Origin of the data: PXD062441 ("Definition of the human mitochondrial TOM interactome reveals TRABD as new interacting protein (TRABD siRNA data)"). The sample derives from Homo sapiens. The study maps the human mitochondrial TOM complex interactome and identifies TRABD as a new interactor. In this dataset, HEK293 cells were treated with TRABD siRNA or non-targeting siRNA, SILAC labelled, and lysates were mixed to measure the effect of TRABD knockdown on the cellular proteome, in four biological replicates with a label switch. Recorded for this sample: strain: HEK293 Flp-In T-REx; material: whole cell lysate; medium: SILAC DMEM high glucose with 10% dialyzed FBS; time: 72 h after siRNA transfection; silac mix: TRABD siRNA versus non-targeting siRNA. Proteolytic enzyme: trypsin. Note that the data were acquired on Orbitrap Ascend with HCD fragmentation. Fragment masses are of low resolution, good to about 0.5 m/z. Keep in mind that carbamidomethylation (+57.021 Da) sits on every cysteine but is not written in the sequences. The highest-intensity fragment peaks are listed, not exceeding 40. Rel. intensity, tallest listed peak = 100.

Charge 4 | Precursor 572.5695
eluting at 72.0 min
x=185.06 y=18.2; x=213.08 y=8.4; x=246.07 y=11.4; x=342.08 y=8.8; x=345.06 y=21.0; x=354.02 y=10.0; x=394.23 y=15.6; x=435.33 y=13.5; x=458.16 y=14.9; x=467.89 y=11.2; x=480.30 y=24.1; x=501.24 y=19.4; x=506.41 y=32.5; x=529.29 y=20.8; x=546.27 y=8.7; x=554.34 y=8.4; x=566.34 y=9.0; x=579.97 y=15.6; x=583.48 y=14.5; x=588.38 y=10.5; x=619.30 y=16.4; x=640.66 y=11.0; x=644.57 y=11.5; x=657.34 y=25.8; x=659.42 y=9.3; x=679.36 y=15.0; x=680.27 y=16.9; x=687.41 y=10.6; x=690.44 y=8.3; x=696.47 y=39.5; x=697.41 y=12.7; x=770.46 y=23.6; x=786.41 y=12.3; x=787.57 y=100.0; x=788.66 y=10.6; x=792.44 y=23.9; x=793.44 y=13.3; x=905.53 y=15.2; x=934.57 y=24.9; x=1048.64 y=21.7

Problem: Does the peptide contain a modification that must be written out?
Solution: Yes. The peptide carries the following: a heavy SILAC label on R20.

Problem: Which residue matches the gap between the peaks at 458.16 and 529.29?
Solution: The match is alanine (A): gap 71.13, residue mass 71.04.

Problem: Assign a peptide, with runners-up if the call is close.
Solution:
  CIALAQLLVEQNFPAIAIHR[+10.0083] - 99%

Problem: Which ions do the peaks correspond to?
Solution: 787.57 is y7 | 506.41 is y4 | 657.34 is b6 | 934.57 is y8 | 770.46 is b7 | 1048.64 is y9 | 345.06 is b3 | 529.29 is b5 | 185.06 is y1 | 619.30 is y5 | 394.23 is y7++ | 458.16 is b4 | 435.33 is y3 | 246.07 is a2 | 467.89 is y8++ | 788.66 is y7 iso1 | 690.44 is y6

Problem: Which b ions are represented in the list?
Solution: b3, b4, b5, b6 and b7.

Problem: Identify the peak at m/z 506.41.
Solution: m/z 506.41 is y4: the last 4 residues (AIHR), charge 1+.